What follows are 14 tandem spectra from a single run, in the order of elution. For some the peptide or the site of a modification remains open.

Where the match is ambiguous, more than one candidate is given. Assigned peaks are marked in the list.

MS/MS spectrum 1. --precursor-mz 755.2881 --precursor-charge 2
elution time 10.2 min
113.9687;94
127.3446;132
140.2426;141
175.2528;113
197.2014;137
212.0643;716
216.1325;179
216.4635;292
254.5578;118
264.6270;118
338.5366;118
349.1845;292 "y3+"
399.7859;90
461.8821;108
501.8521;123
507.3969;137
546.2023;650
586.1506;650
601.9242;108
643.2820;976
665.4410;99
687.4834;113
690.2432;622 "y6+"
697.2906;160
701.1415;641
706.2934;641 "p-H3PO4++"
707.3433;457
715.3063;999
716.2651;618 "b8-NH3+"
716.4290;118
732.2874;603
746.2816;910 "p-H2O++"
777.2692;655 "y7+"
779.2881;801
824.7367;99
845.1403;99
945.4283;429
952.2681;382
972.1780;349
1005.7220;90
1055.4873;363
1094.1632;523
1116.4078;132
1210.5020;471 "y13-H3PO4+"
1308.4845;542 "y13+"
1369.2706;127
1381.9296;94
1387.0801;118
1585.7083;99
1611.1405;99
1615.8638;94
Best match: NSSC[+57.0215]GGGISSSS[+79.9663]SSR
Match probability: 50%
Next best: NSSC[+57.0215]GGGISSS[+79.9663]SSSR (prob. 15%); NSSC[+57.0215]GGGISS[+79.9663]SSSSR (prob. 10%)

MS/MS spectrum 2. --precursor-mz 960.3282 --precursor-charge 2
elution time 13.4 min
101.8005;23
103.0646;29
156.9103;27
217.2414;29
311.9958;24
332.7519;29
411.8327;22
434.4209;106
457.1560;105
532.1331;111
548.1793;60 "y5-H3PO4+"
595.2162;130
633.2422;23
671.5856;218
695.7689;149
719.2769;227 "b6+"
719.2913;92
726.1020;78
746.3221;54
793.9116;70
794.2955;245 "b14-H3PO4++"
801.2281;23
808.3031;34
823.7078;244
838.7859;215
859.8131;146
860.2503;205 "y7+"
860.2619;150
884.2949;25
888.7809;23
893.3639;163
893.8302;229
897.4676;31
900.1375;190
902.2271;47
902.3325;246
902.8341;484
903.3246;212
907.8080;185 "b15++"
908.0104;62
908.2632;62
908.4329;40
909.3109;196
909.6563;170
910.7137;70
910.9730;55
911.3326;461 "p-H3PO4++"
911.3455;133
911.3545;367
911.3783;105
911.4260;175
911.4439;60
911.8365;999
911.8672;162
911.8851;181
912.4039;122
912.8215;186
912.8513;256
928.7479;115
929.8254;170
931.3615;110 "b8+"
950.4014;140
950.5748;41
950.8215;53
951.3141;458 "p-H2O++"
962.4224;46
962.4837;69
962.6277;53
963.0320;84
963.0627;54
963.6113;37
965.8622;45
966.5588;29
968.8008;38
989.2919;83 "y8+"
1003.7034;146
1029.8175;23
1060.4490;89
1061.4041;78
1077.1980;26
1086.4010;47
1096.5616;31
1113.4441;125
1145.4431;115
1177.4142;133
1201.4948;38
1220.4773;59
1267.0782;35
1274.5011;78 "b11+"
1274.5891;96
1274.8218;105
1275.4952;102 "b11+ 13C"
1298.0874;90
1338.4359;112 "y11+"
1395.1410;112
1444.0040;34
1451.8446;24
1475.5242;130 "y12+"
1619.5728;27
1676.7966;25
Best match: EDAEHHPDEDVDES[+79.9663]ES
Match probability: 99%
Next best: none

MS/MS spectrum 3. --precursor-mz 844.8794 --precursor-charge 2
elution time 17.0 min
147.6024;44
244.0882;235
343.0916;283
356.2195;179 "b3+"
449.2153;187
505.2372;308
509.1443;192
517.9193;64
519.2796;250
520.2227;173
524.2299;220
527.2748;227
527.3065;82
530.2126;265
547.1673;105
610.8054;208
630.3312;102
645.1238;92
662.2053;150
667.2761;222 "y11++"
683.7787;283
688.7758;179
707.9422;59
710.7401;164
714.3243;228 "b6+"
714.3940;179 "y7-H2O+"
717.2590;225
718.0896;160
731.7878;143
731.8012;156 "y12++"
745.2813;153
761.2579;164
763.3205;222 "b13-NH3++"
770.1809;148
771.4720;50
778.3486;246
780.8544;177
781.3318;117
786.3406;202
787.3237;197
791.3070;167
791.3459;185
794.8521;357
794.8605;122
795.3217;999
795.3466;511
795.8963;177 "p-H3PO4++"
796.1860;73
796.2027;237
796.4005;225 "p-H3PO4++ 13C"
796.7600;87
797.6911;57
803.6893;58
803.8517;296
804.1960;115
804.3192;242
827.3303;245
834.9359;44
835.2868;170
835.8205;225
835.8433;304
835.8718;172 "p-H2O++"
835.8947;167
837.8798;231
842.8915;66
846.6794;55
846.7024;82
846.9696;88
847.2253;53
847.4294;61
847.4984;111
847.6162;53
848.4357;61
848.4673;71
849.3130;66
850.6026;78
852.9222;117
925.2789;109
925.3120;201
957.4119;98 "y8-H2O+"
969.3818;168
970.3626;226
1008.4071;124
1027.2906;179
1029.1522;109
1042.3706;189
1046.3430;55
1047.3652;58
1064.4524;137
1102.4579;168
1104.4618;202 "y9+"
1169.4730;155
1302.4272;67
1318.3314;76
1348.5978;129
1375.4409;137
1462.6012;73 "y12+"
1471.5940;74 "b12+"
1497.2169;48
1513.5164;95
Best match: LIEDNEY[+79.9663]TAREGAK
Match probability: 85%
Next best: none

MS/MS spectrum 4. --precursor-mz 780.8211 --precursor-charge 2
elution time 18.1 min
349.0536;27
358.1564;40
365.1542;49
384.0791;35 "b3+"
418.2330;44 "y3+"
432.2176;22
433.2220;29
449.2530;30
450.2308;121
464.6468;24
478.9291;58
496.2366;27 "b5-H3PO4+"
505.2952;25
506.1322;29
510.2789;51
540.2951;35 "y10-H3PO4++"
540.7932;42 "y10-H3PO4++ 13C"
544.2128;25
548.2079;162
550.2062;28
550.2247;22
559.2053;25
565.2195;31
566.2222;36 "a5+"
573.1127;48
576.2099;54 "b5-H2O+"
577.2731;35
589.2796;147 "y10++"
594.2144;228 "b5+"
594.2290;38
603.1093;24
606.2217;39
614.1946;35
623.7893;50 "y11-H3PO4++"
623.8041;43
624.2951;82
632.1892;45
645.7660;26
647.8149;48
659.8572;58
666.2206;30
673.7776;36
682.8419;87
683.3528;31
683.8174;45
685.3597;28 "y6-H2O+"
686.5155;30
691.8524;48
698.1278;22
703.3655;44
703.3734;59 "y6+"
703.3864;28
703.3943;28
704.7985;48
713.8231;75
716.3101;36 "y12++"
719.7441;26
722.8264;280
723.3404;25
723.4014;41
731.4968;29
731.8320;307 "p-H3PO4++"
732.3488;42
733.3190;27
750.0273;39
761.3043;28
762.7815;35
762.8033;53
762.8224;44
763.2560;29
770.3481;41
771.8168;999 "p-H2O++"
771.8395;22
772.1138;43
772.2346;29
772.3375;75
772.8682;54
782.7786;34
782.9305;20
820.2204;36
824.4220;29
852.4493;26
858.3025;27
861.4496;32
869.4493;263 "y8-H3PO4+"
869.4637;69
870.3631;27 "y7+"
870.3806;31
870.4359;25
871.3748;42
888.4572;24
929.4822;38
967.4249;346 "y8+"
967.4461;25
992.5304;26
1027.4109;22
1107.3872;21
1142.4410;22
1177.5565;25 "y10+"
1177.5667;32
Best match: ESS[+79.9663]PIPS[+79.9663]PTSDRK
Match probability: 90%
Next best: none

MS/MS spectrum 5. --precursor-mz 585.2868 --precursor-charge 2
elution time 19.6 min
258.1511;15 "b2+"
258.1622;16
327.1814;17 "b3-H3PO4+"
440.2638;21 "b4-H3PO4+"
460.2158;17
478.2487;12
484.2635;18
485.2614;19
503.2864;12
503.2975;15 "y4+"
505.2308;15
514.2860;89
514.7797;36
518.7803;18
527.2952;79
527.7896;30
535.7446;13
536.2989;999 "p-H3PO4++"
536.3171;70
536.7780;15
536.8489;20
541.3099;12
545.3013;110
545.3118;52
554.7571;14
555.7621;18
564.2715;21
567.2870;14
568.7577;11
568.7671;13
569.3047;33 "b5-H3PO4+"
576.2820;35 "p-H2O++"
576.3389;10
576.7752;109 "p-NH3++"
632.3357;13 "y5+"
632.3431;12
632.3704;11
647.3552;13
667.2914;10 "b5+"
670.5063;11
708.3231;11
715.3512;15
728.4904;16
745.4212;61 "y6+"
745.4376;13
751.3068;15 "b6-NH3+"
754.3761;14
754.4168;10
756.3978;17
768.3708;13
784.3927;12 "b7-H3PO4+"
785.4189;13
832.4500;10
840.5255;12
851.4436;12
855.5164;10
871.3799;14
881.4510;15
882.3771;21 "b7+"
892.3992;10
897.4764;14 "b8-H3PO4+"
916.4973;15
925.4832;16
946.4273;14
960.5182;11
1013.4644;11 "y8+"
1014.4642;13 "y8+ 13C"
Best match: RTS[+79.9663]IETNIR
Match probability: 55%
Next best: RT[+79.9663]SIETNIR (prob. 45%)

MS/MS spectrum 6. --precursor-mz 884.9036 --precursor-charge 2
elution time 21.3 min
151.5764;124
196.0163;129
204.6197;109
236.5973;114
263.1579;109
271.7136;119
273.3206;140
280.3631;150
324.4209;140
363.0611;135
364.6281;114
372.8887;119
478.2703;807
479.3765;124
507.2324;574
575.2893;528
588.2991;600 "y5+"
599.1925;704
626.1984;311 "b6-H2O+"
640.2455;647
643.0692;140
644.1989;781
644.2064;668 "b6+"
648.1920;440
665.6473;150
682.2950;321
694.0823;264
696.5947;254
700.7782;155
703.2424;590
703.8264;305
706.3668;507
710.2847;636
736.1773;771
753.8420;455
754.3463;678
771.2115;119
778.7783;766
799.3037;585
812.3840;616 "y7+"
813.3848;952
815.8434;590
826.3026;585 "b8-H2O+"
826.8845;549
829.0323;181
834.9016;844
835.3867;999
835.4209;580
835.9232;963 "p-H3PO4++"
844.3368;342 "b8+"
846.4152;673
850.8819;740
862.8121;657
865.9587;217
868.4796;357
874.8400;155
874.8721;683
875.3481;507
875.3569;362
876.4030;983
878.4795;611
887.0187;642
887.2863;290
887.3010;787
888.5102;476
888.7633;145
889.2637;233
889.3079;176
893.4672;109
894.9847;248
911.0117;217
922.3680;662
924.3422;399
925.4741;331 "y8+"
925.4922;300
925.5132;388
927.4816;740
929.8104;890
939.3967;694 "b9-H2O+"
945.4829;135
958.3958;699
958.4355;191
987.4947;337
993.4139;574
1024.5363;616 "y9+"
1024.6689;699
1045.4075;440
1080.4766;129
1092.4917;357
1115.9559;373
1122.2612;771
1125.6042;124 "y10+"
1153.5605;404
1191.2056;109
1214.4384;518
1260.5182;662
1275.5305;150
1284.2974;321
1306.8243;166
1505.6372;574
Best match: ASGNY[+79.9663]ATVISHNPETK
Match probability: 90%
Next best: none

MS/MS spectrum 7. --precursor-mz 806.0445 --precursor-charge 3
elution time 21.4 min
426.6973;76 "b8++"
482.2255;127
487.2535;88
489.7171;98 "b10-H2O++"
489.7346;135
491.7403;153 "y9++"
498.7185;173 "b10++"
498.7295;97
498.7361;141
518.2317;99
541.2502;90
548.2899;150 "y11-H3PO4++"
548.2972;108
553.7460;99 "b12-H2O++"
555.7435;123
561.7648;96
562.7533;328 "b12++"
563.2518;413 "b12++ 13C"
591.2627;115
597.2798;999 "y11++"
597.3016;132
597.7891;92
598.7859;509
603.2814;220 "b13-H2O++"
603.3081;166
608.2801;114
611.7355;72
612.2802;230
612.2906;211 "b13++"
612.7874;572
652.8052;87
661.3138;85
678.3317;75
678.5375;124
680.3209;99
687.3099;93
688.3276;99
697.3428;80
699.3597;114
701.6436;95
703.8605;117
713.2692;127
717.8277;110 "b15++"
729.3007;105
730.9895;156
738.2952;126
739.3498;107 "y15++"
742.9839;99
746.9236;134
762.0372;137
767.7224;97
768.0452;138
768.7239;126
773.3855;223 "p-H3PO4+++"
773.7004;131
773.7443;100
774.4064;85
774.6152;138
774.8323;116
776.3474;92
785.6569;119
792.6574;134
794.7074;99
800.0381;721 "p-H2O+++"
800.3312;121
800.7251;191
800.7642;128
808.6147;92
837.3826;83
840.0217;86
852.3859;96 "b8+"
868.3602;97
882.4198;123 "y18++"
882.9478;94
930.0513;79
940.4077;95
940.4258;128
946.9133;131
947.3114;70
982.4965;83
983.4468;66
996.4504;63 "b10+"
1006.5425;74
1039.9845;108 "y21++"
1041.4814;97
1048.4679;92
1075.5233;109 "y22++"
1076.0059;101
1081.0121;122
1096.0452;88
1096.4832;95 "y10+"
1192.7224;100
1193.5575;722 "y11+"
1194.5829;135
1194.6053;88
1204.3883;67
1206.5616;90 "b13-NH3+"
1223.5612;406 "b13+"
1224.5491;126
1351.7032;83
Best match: EHASIDAQSGAGVPNPSTSAS[+79.9663]PKK
Match probability: 50%
Next best: EHASIDAQSGAGVPNPSTS[+79.9663]ASPKK (prob. 15%); EHASIDAQSGAGVPNPS[+79.9663]TSASPKK (prob. 15%); EHASIDAQSGAGVPNPST[+79.9663]SASPKK (prob. 5%)

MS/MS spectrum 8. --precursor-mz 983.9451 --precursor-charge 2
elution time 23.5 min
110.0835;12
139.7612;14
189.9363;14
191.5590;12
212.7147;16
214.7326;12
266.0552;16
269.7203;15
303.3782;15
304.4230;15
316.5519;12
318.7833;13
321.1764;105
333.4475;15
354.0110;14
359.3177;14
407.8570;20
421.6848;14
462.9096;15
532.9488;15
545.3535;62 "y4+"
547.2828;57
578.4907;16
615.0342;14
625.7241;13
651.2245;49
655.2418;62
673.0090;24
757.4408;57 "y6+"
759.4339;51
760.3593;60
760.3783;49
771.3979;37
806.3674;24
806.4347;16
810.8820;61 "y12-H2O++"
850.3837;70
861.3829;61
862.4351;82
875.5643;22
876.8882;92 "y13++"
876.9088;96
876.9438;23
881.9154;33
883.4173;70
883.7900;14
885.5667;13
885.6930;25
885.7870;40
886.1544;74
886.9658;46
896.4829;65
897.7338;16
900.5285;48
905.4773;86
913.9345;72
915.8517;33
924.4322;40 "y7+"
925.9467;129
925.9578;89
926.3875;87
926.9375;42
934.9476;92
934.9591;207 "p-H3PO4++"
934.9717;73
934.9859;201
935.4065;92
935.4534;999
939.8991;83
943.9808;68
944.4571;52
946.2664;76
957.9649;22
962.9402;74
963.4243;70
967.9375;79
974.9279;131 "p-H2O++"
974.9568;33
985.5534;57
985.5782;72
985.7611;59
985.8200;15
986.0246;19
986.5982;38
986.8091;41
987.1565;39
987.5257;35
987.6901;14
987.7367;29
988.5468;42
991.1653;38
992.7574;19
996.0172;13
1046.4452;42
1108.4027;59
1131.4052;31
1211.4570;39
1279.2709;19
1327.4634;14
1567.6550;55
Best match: VDNLTY[+79.9663]RTS[+79.9663]PDTLRR
Match probability: 50%
Next best: VDNLTYRT[+79.9663]S[+79.9663]PDTLRR (prob. 30%); VDNLT[+79.9663]YRTS[+79.9663]PDTLRR (prob. 5%)

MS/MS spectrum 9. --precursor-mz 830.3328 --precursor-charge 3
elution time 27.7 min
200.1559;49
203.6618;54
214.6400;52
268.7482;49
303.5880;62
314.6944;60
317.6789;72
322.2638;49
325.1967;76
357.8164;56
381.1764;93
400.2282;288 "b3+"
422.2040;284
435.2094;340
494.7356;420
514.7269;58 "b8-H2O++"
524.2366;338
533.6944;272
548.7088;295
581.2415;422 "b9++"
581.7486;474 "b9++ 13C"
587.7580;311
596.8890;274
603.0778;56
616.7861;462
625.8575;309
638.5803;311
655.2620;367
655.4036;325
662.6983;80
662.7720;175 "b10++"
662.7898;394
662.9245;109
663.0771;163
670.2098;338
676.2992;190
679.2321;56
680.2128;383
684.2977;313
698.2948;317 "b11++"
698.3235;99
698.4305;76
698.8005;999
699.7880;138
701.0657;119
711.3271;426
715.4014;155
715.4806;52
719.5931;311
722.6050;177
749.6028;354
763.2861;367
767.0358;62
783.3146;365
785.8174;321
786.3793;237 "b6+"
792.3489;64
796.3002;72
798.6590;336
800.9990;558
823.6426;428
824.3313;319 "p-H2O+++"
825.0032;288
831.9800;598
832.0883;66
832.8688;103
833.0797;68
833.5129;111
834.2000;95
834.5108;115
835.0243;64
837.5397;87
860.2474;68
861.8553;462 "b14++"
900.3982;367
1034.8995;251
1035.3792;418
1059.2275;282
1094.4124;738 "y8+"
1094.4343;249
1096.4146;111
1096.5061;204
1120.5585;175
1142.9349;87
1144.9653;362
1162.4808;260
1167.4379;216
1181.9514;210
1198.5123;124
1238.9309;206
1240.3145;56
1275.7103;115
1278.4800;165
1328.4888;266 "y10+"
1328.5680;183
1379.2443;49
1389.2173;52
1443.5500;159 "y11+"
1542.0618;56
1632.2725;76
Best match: KRDQEEEMDYAPDDVY[+79.9663]DYK
Match probability: 50%
Next best: KRDQEEEMDYAPDDVYDY[+79.9663]K (prob. 40%)

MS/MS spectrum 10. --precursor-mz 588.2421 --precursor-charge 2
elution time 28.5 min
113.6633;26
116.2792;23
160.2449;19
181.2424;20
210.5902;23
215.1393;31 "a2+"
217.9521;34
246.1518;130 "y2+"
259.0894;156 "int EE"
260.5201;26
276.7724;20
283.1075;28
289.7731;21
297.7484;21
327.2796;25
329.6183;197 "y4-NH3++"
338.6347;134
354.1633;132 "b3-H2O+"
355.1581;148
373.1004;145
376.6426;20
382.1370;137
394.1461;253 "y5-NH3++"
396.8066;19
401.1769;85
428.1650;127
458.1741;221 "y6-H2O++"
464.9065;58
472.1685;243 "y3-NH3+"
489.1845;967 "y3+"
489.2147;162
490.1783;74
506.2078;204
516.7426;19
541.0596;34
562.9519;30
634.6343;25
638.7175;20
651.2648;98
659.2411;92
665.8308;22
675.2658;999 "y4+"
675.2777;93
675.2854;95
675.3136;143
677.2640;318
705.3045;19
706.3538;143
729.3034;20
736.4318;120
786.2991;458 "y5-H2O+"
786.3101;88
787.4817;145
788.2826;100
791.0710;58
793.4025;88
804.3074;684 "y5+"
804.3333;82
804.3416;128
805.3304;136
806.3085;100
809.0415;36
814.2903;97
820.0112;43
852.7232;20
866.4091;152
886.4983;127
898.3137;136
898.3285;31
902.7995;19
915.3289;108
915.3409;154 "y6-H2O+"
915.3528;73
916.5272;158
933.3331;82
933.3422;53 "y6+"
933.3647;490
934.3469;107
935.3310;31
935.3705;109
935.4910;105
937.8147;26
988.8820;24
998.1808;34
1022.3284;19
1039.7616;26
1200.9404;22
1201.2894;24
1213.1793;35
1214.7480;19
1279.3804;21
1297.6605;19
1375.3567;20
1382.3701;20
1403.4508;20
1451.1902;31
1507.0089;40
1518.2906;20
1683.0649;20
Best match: ELEEWY[+79.9663]AR
Match probability: 99%
Next best: none

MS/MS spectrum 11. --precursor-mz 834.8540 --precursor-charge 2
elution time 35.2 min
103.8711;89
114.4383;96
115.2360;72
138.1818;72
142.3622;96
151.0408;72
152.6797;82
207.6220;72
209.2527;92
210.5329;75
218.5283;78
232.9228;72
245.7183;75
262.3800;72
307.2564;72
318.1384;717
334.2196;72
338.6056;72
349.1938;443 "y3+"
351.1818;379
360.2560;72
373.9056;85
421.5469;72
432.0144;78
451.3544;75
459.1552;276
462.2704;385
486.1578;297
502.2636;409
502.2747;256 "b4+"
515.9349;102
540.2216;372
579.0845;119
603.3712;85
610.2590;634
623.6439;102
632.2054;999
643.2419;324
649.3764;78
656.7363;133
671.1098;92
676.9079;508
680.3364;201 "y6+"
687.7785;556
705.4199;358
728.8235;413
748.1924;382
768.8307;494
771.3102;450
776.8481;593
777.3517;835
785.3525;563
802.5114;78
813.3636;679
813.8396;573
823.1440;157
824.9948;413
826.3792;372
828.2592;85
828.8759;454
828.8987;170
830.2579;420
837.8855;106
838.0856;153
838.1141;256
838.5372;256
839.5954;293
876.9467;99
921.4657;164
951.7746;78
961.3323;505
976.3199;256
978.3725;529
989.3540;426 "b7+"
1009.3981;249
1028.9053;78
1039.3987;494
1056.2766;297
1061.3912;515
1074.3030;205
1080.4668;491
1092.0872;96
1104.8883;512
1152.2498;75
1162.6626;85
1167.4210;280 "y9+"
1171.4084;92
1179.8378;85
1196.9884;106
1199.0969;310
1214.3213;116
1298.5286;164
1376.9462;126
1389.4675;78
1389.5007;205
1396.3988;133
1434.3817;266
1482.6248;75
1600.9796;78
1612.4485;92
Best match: KLEMEDY[+79.9663]PSFMAK
Match probability: 85%
Next best: none

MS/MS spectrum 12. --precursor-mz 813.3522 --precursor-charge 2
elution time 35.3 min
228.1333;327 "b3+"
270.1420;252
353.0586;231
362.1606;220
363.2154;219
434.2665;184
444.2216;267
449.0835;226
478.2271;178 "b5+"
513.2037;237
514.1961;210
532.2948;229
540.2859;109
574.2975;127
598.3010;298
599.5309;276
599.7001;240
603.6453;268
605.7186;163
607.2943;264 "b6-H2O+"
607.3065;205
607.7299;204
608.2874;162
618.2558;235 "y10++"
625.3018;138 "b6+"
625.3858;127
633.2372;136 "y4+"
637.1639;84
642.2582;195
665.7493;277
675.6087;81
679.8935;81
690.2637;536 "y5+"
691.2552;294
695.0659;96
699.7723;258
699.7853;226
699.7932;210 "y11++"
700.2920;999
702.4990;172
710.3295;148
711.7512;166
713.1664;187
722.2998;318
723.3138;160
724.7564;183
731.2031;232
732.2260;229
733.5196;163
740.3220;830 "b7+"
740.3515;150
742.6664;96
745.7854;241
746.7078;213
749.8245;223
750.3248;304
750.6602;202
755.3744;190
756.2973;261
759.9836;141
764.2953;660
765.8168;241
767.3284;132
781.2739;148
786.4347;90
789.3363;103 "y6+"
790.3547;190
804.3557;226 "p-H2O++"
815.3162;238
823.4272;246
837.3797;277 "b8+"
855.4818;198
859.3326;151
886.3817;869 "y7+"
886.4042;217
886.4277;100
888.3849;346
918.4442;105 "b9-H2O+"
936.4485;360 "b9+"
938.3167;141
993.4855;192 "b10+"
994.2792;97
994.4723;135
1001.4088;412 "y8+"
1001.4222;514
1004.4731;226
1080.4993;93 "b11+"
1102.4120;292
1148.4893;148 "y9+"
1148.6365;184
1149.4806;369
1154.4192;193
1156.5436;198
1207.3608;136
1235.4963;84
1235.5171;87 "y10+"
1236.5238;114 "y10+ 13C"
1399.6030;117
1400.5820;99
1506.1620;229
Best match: GAVYSFDPVGSY[+79.9663]QR
Match probability: 99%
Next best: none

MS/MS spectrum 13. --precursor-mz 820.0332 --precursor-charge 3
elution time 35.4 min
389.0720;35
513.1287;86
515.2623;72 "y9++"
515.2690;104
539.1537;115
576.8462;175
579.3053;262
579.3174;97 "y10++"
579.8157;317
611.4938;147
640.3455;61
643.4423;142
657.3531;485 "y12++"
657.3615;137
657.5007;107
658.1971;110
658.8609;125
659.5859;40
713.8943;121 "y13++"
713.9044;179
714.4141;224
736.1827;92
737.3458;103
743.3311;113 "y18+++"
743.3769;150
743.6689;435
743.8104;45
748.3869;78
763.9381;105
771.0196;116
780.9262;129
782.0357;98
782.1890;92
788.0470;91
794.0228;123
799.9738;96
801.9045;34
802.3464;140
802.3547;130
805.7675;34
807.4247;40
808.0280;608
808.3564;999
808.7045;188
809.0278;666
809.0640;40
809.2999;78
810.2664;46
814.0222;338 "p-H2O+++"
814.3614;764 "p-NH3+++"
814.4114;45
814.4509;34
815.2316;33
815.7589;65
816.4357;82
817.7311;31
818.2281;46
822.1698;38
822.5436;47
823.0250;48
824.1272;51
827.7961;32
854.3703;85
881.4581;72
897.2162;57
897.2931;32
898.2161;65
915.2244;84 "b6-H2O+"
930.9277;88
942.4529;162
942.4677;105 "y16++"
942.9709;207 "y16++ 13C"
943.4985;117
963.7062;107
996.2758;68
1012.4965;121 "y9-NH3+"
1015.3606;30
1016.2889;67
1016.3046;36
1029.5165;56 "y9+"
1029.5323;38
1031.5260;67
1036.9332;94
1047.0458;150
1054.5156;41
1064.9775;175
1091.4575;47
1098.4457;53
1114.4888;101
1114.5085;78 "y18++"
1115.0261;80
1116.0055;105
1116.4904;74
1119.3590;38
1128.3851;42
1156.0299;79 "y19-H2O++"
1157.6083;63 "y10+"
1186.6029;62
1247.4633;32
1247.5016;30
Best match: ETTY[+79.9663]Y[+79.9663]DVLGVKPNATQEELK
Match probability: 80%
Next best: ETT[+79.9663]YY[+79.9663]DVLGVKPNATQEELK (prob. 5%)

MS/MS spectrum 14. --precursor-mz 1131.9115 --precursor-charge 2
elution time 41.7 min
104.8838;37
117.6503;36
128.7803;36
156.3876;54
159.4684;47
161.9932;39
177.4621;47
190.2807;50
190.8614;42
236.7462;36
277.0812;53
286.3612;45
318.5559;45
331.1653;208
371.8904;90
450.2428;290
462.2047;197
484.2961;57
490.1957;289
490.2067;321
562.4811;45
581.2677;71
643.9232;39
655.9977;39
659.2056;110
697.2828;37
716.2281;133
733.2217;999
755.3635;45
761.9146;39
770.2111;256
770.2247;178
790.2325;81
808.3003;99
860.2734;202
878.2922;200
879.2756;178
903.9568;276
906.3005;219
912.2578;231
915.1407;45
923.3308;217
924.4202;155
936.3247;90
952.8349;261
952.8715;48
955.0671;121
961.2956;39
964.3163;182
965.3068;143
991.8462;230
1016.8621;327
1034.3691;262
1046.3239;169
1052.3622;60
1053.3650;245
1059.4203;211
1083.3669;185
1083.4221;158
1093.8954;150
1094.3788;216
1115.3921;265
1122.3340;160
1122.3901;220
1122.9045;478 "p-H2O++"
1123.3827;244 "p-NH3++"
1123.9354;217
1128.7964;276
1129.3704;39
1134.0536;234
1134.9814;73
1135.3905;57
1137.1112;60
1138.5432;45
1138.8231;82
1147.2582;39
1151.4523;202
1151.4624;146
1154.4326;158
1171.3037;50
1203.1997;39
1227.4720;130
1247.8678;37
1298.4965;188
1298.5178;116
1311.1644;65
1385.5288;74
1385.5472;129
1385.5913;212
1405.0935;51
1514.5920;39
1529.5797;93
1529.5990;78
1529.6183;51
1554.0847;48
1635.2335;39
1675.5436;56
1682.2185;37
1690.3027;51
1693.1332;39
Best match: S[+79.9663]SGNSSSSGSGSGSTSAGSSS[+79.9663]PGAR
Match probability: 25%
Next best: S[+79.9663]SGNSSSSGSGSGSTSAGSS[+79.9663]SPGAR (prob. 5%)

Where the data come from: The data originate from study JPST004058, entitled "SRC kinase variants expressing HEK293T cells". Organism of origin: Homo sapiens. The sample: strain: HEK293T; material: cell lysate; extract: TiO2 phosphopeptide enrichment. Proteolytic enzyme: trypsin.